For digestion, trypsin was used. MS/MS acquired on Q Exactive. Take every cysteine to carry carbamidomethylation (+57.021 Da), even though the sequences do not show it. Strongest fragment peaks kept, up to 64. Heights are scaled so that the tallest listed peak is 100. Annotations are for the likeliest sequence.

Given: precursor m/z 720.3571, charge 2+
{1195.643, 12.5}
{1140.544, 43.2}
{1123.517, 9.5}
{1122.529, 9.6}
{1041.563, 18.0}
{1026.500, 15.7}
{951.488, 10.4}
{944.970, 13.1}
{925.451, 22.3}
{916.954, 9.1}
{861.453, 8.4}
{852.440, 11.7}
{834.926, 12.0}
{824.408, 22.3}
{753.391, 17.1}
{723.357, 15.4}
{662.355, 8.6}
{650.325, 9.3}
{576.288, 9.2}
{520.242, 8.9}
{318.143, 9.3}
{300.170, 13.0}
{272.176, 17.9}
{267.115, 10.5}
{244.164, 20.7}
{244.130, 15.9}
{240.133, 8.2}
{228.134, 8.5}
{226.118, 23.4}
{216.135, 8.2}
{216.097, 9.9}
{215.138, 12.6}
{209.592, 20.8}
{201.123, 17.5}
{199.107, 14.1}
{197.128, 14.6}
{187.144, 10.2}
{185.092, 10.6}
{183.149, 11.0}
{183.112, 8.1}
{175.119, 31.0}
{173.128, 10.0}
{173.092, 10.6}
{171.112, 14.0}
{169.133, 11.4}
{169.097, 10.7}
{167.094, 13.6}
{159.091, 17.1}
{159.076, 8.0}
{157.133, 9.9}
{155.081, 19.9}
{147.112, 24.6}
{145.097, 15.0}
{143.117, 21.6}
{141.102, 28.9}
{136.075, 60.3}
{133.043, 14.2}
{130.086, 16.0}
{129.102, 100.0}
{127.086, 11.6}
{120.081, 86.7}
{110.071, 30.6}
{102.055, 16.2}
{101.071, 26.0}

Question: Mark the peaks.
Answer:
  175.119 y1 +R
  576.288 y4 +QCL
  723.357 y5 +F
  824.408 y6 +T
  925.451 y7 +T
  1026.500 y8 +T
  1140.544 y9 +N
  300.170 b2 +LW
  1122.529 y9-H2O
  1123.517 y9-NH3
  272.176 a2
  101.071 immonium Q
  120.081 immonium F
  133.043 immonium C(cam)
  159.091 immonium W

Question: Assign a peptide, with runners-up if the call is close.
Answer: LWNTTTFQCLR
Estimated confidence: 99%
Alternatives: none

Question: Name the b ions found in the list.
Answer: b2.

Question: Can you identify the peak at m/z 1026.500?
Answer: The ion y8 accounts for m/z 1026.500: the last 8 residues (TTTFQCLR), charge 1+.